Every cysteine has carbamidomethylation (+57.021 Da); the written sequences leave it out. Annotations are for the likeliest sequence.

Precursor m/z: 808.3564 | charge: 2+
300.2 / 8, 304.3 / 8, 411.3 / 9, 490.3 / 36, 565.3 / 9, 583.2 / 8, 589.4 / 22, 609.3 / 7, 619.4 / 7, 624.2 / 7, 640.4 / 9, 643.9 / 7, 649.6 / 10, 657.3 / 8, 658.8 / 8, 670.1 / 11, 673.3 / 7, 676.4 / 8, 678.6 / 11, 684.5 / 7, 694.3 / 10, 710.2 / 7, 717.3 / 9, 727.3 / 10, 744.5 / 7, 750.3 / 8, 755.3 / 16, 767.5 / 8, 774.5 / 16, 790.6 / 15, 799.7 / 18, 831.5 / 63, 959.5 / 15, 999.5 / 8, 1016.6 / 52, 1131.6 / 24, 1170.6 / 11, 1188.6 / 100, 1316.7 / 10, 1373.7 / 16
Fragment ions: 304.3 (y2 +ER), 490.3 (y4 +GE), 589.4 (y5 +V), 717.3 (y6 +Q), 774.5 (y7 +G), 831.5 (y8 +G), 959.5 (y9 +Q), 1016.6 (y10 +G), 1131.6 (y11 +D), 1188.6 (y12 +G), 1316.7 (y13 +Q), 658.8 (y13++), 1373.7 (y14 +G), 744.5 (y15++ +N), 300.2 (b4), 657.3 (b8), 1170.6 (y12-H2O), 678.6 (y14-H2O++), 411.3 (b5-NH3), 583.2 (b7-NH3), 799.7 (precursor-H2O++)
Suggested sequence: GANGQGDGQGGQVGEER
How sure: 0.99
PTMs: none
Formula: C61H98N24O28
Precursor error: +0.0 ppm
Share of listed intensity explained: 73%
Bond coverage: 13 of 16
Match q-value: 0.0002
Measured neutral mass: 1614.698 Da
Order not shown by the fragments: G1-A2, G14-E15, E16-R17

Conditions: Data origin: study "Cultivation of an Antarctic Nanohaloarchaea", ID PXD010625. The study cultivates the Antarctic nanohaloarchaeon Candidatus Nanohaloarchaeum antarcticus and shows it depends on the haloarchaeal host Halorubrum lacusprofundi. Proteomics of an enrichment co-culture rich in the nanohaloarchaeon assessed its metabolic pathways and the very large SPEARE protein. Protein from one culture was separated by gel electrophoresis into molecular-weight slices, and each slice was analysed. Digestion enzyme: trypsin. Analysis was carried out on Orbitrap Fusion Lumos. The fragment scans are low resolution (about ±0.5 m/z).